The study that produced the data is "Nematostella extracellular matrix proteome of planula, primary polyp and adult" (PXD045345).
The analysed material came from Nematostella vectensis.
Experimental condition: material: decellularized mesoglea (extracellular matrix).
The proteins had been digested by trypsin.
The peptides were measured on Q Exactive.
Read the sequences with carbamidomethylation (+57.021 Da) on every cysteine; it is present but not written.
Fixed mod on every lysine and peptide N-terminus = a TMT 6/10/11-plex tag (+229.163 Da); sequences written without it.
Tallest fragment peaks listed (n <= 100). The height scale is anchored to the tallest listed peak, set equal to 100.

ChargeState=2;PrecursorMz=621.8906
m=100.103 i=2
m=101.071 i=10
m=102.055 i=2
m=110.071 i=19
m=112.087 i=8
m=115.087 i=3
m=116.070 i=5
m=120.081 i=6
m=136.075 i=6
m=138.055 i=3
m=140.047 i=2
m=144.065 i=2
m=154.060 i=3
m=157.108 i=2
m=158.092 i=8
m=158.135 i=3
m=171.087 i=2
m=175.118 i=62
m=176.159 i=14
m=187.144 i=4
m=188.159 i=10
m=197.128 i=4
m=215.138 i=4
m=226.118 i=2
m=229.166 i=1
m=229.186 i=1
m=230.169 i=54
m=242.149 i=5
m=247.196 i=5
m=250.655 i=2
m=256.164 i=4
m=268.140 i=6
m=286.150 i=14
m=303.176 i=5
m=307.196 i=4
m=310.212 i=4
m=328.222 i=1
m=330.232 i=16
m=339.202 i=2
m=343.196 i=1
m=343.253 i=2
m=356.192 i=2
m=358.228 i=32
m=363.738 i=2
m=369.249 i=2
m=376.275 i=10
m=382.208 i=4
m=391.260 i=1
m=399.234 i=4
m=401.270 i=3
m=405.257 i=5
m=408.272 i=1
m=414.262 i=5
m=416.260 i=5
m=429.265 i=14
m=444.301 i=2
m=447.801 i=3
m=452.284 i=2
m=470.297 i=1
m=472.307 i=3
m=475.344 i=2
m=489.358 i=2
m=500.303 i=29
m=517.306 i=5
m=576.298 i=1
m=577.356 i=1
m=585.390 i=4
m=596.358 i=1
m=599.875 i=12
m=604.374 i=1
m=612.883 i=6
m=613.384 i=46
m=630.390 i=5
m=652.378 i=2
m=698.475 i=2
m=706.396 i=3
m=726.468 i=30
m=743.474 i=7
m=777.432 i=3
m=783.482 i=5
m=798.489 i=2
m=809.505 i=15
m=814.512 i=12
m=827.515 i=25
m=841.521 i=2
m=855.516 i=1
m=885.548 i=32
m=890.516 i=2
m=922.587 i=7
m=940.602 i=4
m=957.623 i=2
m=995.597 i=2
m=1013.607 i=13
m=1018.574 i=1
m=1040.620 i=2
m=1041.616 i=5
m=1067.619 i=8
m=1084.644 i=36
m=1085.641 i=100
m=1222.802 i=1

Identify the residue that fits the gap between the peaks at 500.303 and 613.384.
With a residue mass of 113.084, leucine or isoleucine (L/I) matches the gap of 113.081.

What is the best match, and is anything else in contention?
QAALLTLQR
Probability correct: 0.99
Next best: none found

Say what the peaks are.
y1 at 175.118; y2 at 303.176; y3 at 416.260; y4 at 517.306; y5 at 630.390; y6 at 743.474; y7 at 814.512; y8 at 885.548; b1 at 358.228; b2 at 429.265; b3 at 500.303; b4 at 613.384; b5 at 726.468; b6 at 827.515; b7 at 940.602; y1-H2O at 157.108; y1-NH3 at 158.092; y2-NH3 at 286.150; y3-NH3 at 399.234; b4-NH3 at 596.358; b6-H2O at 809.505; b7-H2O at 922.587; a1 at 330.232; a2 at 401.270; a3 at 472.307; a4 at 585.390; a5 at 698.475; p-H2O 2+ at 612.883; int(LT-CO) at 187.144; int(LT-H2O) at 197.128; int(LT) at 215.138; int(LQ) at 242.149; int(AAL) at 256.164; int(LLT-H2O) at 310.212; int(LLT) at 328.222; int(TLQ) at 343.196; int(AALL) at 369.249; imm. Q at 101.071; imm. R-NH3 at 112.087; tag ion at 230.169

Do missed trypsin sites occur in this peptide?
Missed cleavages: none.

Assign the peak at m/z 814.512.
mz=814.512; ion=y7; description=the last 7 residues (ALLTLQR), charge 1+